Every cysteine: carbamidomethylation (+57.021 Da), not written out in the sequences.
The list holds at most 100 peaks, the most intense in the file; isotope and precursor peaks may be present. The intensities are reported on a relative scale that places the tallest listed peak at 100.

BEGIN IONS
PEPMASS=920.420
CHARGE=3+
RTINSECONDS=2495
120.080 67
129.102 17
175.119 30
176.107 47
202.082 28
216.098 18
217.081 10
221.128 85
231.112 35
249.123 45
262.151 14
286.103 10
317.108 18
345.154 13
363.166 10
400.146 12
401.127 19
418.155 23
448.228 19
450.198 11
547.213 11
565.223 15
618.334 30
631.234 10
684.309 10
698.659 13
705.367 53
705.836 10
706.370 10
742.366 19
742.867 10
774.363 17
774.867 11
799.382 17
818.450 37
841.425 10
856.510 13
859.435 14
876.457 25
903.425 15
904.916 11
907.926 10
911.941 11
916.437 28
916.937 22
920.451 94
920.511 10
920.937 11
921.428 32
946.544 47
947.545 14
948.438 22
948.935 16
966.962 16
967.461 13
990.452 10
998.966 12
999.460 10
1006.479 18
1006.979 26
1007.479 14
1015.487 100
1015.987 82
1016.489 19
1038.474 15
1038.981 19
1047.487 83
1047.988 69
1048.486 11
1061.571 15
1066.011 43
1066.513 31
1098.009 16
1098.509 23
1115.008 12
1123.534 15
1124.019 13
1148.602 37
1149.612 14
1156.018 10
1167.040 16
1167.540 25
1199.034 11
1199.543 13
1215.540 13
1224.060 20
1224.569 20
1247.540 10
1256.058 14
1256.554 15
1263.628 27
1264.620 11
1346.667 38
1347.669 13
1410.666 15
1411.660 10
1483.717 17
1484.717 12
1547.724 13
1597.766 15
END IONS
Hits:
1. FTNSDTPTSFNHM(+15.99)DSDKLSGLWSR (near certain, 99%)
Formula: C118H175N33O42S
Calculated monoisotopic mass: 2758.2293 Da
Backbone bonds with an ion: 20 of 23
Protein match: Torsin-1A-interacting protein 2 (TOR1AIP2, Q8NFQ8)
Position in protein: 426-449
Organism: Homo sapiens
Observed mass: 2758.238 Da
Stretches of unproven order: F1-T2, F10-N11, G20-L21
Fragment ions: 175.12 = y1; 262.15 = y2; 448.23 = y3; 618.33 = y5; 705.37 = y6; 818.45 = y7; 946.54 = y8; 1061.57 = y9; 1148.60 = y10; 1263.63 = y11; 1410.67 = y12; 705.84 = y12²⁺; 1547.72 = y13; 774.36 = y13²⁺; 904.92 = y15²⁺; 948.44 = y16²⁺; 998.97 = y17²⁺; 1047.49 = y18²⁺; 1098.01 = y19²⁺; 1199.03 = y21²⁺; 1256.06 = y22²⁺; 249.12 = b2; 363.17 = b3; 450.20 = b4; 565.22 = b5; 1346.67 = y12-CH4SO; 1483.72 = y13-CH4SO; 742.37 = y13-CH4SO²⁺; 1597.77 = y14-CH4SO; 916.44 = y16-CH4SO²⁺; 966.96 = y17-CH4SO²⁺; 1015.49 = y18-CH4SO²⁺; 1038.47 = y18-H2O²⁺; 1066.01 = y19-CH4SO²⁺; 1167.04 = y21-CH4SO²⁺; 1224.06 = y22-CH4SO²⁺; 1247.54 = y22-NH3²⁺; 231.11 = b2-H2O; 345.15 = b3-H2O; 547.21 = b5-H2O; 221.13 = a2; 202.08 = int. NS; 216.10 = int. TN; 217.08 = int. DT; 317.11 = int. NSD; 418.16 = int. TNSD; 684.31 = int. PTSFNH; 120.08 = immonium F; 706.37 = y6+i; 742.87 = y13-CH4SO²⁺+i; 774.87 = y13²⁺+i; 916.94 = y16-CH4SO²⁺+i; 947.55 = y8+i; 948.94 = y16²⁺+i; 967.46 = y17-CH4SO²⁺+i; 999.46 = y17²⁺+i; 1015.99 = y18-CH4SO²⁺+i; 1016.49 = y18-CH4SO²⁺+2i; 1038.98 = y18-H2O²⁺+i; 1047.99 = y18²⁺+i; 1048.49 = y18²⁺+2i; 1066.51 = y19-CH4SO²⁺+i; 1098.51 = y19²⁺+i; 1149.61 = y10+i; 1167.54 = y21-CH4SO²⁺+i; 1199.54 = y21²⁺+i; 1224.57 = y22-CH4SO²⁺+i; 1256.55 = y22²⁺+i; 1347.67 = y12-CH4SO+i; 1411.66 = y12+i; 1484.72 = y13-CH4SO+i

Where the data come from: Sampled organism(s): Homo sapiens. Sample details: clinical group: histologically normal; time: fetal; material: testis; extract: basic reversed-phase peptide fractionation; method: basic reversed-phase fractionation, LTQ Orbitrap Elite; fraction: 25. Protease: trypsin. The method of fragmentation was HCD.